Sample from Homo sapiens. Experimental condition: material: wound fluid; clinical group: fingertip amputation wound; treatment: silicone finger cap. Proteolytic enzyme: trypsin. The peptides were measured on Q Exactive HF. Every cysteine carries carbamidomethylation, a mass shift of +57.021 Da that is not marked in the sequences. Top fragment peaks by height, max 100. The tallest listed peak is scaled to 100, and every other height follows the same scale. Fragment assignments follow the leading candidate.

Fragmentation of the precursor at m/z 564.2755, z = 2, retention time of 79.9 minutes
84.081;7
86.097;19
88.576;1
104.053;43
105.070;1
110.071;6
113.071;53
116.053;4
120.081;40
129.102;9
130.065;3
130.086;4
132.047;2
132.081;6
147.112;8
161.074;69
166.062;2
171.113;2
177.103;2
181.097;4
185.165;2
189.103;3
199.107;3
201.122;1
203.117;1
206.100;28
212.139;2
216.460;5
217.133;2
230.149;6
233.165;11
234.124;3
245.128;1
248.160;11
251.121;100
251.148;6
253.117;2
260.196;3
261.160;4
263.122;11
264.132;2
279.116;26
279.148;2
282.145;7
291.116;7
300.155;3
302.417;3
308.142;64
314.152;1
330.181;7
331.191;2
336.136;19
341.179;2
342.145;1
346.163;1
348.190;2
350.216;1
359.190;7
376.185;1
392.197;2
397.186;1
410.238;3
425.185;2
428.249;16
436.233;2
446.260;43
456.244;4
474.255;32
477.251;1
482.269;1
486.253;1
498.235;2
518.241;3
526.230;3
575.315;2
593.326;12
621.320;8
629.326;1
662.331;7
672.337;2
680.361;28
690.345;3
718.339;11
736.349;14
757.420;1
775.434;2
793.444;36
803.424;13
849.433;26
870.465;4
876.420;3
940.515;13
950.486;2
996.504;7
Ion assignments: -
First choice: not identified